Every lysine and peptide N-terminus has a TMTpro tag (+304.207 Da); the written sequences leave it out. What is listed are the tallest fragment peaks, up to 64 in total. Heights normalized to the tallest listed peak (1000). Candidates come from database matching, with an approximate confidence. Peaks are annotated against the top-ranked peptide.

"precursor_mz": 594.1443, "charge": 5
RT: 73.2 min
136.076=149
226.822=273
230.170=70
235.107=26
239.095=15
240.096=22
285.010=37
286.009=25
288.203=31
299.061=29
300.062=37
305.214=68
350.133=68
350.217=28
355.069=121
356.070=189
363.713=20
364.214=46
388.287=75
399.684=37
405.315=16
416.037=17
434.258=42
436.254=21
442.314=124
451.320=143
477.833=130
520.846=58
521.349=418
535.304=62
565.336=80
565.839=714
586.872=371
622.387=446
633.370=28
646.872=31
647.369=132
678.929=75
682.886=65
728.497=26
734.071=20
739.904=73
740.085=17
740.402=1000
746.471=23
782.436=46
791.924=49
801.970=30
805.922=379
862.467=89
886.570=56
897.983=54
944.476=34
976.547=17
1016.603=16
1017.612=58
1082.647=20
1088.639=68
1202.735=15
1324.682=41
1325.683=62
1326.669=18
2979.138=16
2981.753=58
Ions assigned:
740.40: b7(2+)
565.84: b4(2+)
622.39: y6(2+)
521.35: y4(2+)
805.92: b8(2+)
586.87: y5(2+)
136.08: immonium Y
451.32: y1
647.37: b5(2+)
477.83: y3(2+)
442.31: y2(2+)
862.47: b9(2+)
678.93: y7(2+)
350.13: internal-YAD
305.21: intact tag
682.89: b6(2+)
535.30: b2
897.98: b10(2+)
782.44: internal-KYAD
434.26: b1
801.97: y9(2+)
235.11: internal-YA
Leading candidate: ETYKYADMLAMSAKK (very strong)
Molecular formula: C109[13C]28H224N22[15N]8O36S2
Theoretical neutral mass: 2965.6763 Da
Explained intensity: 70%
Backbone bonds with an ion: 13 of 14
Precursor neutral mass: 2965.685 Da
Residues the ladder does not order: Y3-K4

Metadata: Proteolysis was carried out with trypsin. Spectrometer: Orbitrap Fusion Lumos.